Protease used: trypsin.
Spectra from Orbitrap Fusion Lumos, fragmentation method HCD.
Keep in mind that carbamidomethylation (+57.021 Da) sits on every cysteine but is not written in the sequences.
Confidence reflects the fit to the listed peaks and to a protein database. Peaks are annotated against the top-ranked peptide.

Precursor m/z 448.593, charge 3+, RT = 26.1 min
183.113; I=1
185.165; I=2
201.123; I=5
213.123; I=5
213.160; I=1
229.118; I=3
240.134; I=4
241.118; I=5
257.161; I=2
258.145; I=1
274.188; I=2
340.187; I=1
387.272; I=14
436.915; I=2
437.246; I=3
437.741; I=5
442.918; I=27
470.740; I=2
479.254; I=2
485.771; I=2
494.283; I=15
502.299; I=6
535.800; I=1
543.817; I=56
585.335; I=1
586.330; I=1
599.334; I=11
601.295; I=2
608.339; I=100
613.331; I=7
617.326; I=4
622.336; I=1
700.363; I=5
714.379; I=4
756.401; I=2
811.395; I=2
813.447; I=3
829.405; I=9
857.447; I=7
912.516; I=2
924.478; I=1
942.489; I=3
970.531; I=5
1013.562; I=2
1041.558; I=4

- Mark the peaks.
  608.339	y10²⁺
543.817	y9²⁺
442.918	parent-NH3³⁺
494.283	y8²⁺
387.272	y3
599.334	y10-H2O²⁺
857.447	y7-NH3
502.299	y4
241.118	b2-NH3
437.741	y7²⁺
201.123	internal EV-CO
970.531	y8-NH3
617.326	y5
240.134	b2-H2O
229.118	internal EV
756.401	y6-NH3
185.165	internal VL-CO
470.740	b8-NH3²⁺
257.161	y2-NH3
479.254	b8²⁺
274.188	y2
485.771	y8-NH3²⁺
340.187	b3-NH3
258.145	b2
585.335	b10²⁺
535.800	b9²⁺
213.160	internal VL

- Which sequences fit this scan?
  #1 KEVLTRDDLVR 99%

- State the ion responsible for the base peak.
  m/z: 608.339 | Ion: y10²⁺ | Description: the last 10 residues (EVLTRDDLVR), charge 2+